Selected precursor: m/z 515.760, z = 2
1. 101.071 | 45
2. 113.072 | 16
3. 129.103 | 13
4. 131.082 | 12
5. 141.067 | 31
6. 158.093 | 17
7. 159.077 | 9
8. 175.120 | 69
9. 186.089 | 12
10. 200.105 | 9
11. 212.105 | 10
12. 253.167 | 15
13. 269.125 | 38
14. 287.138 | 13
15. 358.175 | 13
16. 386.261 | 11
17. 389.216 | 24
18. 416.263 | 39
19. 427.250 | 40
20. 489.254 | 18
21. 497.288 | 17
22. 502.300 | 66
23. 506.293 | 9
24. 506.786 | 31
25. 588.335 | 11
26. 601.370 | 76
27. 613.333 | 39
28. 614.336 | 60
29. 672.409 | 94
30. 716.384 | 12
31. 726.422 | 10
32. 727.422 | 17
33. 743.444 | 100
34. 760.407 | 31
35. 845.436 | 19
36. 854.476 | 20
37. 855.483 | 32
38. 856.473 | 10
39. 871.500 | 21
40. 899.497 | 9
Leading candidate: GQEQVWQR
Assignment confidence: 99%
PTMs: none; Formula: C44H67N15O14; Intensity explained: 19%; Cleavages seen: 5 of 7; Protein match: DNA helicase RecQ (DEACI_1288, A0A8S0Y2C7); Position in protein: 499-506; Taxon: Acididesulfobacillus acetoxydans; Precursor neutral mass: 1029.505 Da
Explained peaks:
1. 101.071 | 45 = imm. Q
2. 113.072 | 16 = ?
3. 129.103 | 13 = ?
4. 131.082 | 12 = ?
5. 141.067 | 31 = ?
6. 158.093 | 17 = a(2)
7. 159.077 | 9 = ?
8. 175.120 | 69 = y(1)
9. 186.089 | 12 = b(2)
10. 200.105 | 9 = ?
11. 212.105 | 10 = ?
12. 253.167 | 15 = ?
13. 269.125 | 38 = ?
14. 287.138 | 13 = a(3)
15. 358.175 | 13 = ?
16. 386.261 | 11 = ?
17. 389.216 | 24 = ?
18. 416.263 | 39 = ?
19. 427.250 | 40 = ?
20. 489.254 | 18 = y(3)
21. 497.288 | 17 = ?
22. 502.300 | 66 = ?
23. 506.293 | 9 = ?
24. 506.786 | 31 = ?
25. 588.335 | 11 = y(4)
26. 601.370 | 76 = ?
27. 613.333 | 39 = ?
28. 614.336 | 60 = ?
29. 672.409 | 94 = ?
30. 716.384 | 12 = y(5)
31. 726.422 | 10 = ?
32. 727.422 | 17 = ?
33. 743.444 | 100 = ?
34. 760.407 | 31 = ?
35. 845.436 | 19 = y(6)
36. 854.476 | 20 = ?
37. 855.483 | 32 = ?
38. 856.473 | 10 = ?
39. 871.500 | 21 = ?
40. 899.497 | 9 = ?
Likely also present: GTQAAVLVDR, 2+, precursor 515.29. Ions: b(2) 159.077, b(4) 358.175, y(3) 389.216, y(4) 502.300, y(5) 601.370, y(6) 672.409, y(7) 743.444, y(8) 871.500

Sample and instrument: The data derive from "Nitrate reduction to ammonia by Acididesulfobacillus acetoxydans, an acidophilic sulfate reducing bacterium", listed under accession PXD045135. The sample comes from Acididesulfobacillus acetoxydans. Sample details: strain: DSM 29876; material: cells; medium: anoxic basal medium with glycerol and yeast extract; time: mid-exponential phase; treatment: nitrate as electron acceptor (20 mM nitrate). Protein cleavage by trypsin. These are HCD spectra acquired on Orbitrap Exploris 480.